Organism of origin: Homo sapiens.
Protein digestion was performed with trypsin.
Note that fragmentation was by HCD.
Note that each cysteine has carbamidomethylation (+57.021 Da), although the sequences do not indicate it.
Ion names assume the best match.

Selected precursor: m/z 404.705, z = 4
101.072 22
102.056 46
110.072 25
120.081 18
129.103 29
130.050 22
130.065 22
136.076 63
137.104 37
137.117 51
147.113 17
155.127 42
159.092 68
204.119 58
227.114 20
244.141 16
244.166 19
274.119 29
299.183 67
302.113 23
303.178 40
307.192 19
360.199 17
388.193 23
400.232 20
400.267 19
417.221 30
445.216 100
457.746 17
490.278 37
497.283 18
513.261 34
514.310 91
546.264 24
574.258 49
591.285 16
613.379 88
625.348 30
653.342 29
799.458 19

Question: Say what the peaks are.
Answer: y_1 +K = 147.113; y_2 +P = 244.166; y_3 +R = 400.267; y_4 +N = 514.310; y_5 +V = 613.379; y_5(2+) = 307.192; y_6 +W = 799.458; y_6(2+) = 400.232; y_7(2+) +D = 457.746; b_2 +SR = 244.141; b_4 +GS = 388.193; b_5 +G = 445.216; b_6 +E = 574.258; y_1-H2O = 129.103; y_4-NH3 = 497.283; y_8-NH3(2+) = 513.261; b_2-NH3 = 227.114; a_4 = 360.199; a_5 = 417.221; a_6 = 546.264; int(DW-CO) = 274.119; int(DW) = 302.113; Q immonium = 101.072; E immonium = 102.056; W immonium = 159.092

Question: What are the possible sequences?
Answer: SRGSGEQDWVNRPK
Estimated confidence: high
Other contenders: n/a